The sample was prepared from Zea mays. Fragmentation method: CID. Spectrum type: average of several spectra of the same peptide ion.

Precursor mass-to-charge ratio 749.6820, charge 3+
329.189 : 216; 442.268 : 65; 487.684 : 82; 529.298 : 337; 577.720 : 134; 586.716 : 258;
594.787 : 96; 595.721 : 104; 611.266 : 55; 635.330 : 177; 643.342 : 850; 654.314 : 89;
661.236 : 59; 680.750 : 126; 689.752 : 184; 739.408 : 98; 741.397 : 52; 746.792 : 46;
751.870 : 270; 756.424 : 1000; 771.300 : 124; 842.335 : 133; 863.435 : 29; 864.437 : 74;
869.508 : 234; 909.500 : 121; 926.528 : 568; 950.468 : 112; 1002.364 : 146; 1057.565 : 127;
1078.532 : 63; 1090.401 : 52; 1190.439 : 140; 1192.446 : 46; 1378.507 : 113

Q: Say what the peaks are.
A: 329.19 [y3], 442.27 [y4], 529.30 [y5], 643.34 [y6], 756.42 [y7], 869.51 [y8], 926.53 [y9], 1057.57 [y10], 611.27 [b6], 771.30 [b7], 842.34 [b8], 1002.36 [b9], 1190.44 [b11], 595.72 [b11^2], 661.24 [b12^2], 1378.51 [b13], 689.75 [b13^2], 739.41 [y7-NH3], 909.50 [y9-NH3], 586.72 [b11-H2O^2], 680.75 [b13-H2O^2]

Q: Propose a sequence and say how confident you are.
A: SAVSHEC[+57.0215]AC[+57.0215]STMGIINSLPGR
ID confidence: 99%

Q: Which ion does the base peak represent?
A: m/z 756.424, ion y7, the last 7 residues (INSLPGR), charge 1+.

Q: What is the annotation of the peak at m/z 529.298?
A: m/z 529.298 is assigned as y5, that is, the last 5 residues (SLPGR), charge 1+.

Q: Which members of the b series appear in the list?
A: b6, b7, b8, b9, b11, b12 and b13.

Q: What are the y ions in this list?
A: y3, y4, y5, y6, y7, y8, y9 and y10.